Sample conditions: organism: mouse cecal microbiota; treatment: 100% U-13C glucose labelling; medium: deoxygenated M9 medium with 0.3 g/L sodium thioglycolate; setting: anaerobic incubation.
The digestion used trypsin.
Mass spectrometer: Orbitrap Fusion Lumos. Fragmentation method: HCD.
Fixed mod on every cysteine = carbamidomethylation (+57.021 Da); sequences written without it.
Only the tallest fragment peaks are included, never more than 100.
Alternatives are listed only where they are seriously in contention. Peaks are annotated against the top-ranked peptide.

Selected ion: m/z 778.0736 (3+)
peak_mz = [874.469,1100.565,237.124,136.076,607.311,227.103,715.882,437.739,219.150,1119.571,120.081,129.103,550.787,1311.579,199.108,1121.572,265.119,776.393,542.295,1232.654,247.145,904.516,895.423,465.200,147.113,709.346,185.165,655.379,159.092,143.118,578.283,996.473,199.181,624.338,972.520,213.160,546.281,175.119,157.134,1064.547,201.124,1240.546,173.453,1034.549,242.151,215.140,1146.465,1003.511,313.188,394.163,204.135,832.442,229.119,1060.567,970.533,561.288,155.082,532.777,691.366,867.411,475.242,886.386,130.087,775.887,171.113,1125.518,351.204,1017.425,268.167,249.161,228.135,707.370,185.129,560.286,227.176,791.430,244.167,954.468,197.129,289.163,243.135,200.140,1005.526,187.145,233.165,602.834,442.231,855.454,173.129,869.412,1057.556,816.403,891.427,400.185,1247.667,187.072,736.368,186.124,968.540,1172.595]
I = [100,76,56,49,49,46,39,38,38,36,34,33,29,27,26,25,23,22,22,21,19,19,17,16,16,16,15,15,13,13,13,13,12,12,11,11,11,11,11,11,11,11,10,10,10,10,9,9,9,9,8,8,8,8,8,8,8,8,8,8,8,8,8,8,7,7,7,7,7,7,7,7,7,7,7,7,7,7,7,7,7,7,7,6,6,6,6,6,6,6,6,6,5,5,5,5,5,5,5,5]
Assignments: 147.113 (y1); 607.311 (y5); 874.469 (y8); 437.739 (y8^2+); 1003.511 (y9); 1100.565 (y10); 550.787 (y10^2+); 1034.549 (y19^2+); 265.119 (b2); 394.163 (b3); 465.200 (b4); 578.283 (b5); 691.366 (b6); 1005.526 (b9); 1119.571 (b10); 560.286 (b10^2+); 1232.654 (b11); 129.103 (y1-H2O); 130.087 (y1-NH3); 237.124 (a2); 143.118 (int. GI-CO); 155.082 (int. PG); 157.134 (int. AI-CO); 171.113 (int. GI); 185.129 (int. AI); 186.124 (int. KG); 187.072 (int. GE); 199.108 (int. PE-CO); 199.181 (int. II-CO); 200.140 (int. NI-CO); 227.103 (int. PE); 227.176 (int. II); 228.135 (int. NI); 268.167 (int. PGI); 120.081 (F immonium); 136.076 (Y immonium)
Best candidate: TYEAIIKGENIPEPGIPESFK (confidence 99%)
Modifications: none | Molecular formula: C107H166N24O34 | Theoretical neutral mass: 2331.1998 Da | Mass error: -0.4 ppm | Explained intensity: 54% | Backbone bonds with an ion: 12 of 20 | Order not fixed by the main ion series: T1-Y2, K7-E9, P14-I16, P17-F20